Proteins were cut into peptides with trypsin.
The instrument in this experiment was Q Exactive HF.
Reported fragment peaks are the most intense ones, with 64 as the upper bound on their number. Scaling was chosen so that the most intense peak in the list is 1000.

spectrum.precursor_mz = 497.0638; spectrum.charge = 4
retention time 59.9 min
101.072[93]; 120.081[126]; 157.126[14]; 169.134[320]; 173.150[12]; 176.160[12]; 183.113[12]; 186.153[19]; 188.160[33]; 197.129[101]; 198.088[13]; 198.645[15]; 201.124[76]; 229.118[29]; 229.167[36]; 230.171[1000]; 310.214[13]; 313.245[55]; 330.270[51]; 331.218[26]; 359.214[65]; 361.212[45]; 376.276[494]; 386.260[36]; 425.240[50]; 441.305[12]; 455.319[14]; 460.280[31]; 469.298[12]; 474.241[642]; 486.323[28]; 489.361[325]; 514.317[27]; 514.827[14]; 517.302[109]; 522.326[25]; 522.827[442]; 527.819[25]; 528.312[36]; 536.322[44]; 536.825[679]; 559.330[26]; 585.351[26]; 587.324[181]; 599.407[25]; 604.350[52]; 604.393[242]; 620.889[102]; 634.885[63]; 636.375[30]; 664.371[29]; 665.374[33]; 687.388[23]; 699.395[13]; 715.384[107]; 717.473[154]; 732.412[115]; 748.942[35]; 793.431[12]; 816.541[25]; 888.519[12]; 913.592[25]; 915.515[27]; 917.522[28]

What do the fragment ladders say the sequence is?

Converting the precursor at m/z 497.0638 (4+) to neutral mass gives 1984.226 Da.

y series, C-terminal end first, starting from the mass of water plus a proton (19.018):
y1 376.276: +357.258 = K(+229.16)
y2 489.361: +113.085 = L/I
y3 604.393: +115.032 = D
y4 717.473: +113.080 = L/I
y5 816.541: +99.068 = V
y6 913.592: +97.051 = P
From the last y ion to the whole peptide (MH+): 1071.64 = residues left unassigned

b-ion ladder, read starting at the N-terminus, from a single proton (1.007):
b1 359.214: +358.207 = E with the terminal +229.16
b2 474.241: +115.027 = D
b3 587.324: +113.083 = L/I
b4 715.384: +128.060 = Q

The complement of y 913.592 lies 357.26 from b 715.384: K(+229.16)

The matching sequence is [TMT6plex]-EDLQK[TMT6plex]PVLDLK[TMT6plex], which has a calculated mass of 1984.218 Da. Note that the steps do not separate L from I.

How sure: 99%
Fragment ions: Imm-Q = 101.072; internal-PV-CO = 169.134; internal-PV = 197.129; internal-DL-CO = 201.124; internal-DL = 229.118; cleaved tag = 230.171; internal-PVL = 310.214; a1 = 331.218; b1 = 359.214; y1 = 376.276; internal-PVLD = 425.240; internal-K[TMT6plex]P = 455.319; b2 = 474.241; internal-QK[TMT6plex] = 486.323; y2 = 489.361; b5-H2O²⁺ = 527.819; b5-NH3²⁺ = 528.312; b5²⁺ = 536.825; a3 = 559.330; b6²⁺ = 585.351; b3 = 587.324; internal-LQK[TMT6plex] = 599.407; y3 = 604.393; b7²⁺ = 634.885; a4 = 687.388; b4 = 715.384; y4 = 717.473; b9²⁺ = 748.942; y5 = 816.541; y6 = 913.592